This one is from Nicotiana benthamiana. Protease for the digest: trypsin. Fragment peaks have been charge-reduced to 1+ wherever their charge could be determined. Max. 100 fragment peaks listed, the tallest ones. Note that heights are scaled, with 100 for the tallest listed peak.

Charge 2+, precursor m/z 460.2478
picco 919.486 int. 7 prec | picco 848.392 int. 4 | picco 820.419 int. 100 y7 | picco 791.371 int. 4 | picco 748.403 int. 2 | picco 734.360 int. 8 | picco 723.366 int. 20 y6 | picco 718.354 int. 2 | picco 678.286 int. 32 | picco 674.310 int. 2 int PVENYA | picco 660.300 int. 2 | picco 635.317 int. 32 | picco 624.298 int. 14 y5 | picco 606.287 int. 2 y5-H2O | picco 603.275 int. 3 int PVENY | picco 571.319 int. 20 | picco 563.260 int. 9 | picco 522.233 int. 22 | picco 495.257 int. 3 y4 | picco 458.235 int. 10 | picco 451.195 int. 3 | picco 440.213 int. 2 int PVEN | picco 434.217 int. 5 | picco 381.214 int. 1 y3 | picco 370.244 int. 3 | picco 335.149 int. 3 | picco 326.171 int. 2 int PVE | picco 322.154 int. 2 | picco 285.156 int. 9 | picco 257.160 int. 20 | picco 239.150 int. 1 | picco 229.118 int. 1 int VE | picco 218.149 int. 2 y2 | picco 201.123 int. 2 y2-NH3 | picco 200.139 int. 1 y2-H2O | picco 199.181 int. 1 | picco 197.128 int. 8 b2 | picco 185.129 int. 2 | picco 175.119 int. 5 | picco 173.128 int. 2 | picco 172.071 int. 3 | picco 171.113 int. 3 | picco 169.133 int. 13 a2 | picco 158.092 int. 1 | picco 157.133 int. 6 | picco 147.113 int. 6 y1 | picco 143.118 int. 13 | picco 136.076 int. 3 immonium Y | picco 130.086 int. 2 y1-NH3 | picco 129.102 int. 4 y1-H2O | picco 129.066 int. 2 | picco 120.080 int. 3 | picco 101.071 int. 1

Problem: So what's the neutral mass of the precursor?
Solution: Multiplying (m/z − 1.00728) by 2 gives a neutral mass of 918.481 Da.

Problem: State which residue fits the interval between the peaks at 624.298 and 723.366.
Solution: The residue matching the gap of 99.068 is valine (V), residue mass 99.068.

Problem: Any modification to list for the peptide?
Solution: No modifications to list.

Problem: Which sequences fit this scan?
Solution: VPVENYAK [99%]

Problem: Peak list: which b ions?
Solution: b2.